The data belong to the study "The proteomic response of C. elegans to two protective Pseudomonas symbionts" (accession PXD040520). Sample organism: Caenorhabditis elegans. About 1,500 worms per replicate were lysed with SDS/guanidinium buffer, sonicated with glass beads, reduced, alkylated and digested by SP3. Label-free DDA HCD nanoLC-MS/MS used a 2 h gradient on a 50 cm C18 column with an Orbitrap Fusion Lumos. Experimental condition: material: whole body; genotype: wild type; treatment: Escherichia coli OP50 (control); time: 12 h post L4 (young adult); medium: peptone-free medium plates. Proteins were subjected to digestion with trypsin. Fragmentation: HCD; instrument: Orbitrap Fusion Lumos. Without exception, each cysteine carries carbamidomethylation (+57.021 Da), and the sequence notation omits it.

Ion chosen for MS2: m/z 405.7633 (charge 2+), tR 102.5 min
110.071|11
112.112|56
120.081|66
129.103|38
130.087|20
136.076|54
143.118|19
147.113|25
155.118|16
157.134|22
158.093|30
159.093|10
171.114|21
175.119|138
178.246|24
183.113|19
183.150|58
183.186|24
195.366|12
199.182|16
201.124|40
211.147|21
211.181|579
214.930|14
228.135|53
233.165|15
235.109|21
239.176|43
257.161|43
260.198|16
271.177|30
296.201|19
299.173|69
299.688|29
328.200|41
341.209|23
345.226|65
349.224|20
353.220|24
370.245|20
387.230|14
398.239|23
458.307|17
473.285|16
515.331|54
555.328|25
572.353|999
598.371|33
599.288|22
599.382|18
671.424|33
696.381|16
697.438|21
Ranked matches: {"[+26.0157]-LVGGLAVR": 0.80, "other": 0.20}
Observed mass: 809.512 Da
Fragment annotation:
175.119,y1
345.226,y3
458.307,y4
515.331,y5
572.353,y6
671.424,y7
239.176,b2
296.201,b3
353.220,b4
158.093,y1-NH3
257.161,y2-NH3
328.200,y3-NH3
555.328,y6-NH3
112.112,a1
211.181,a2
143.118,internal GL-CO
171.114,internal GL
228.135,internal GGL
299.173,internal GGLA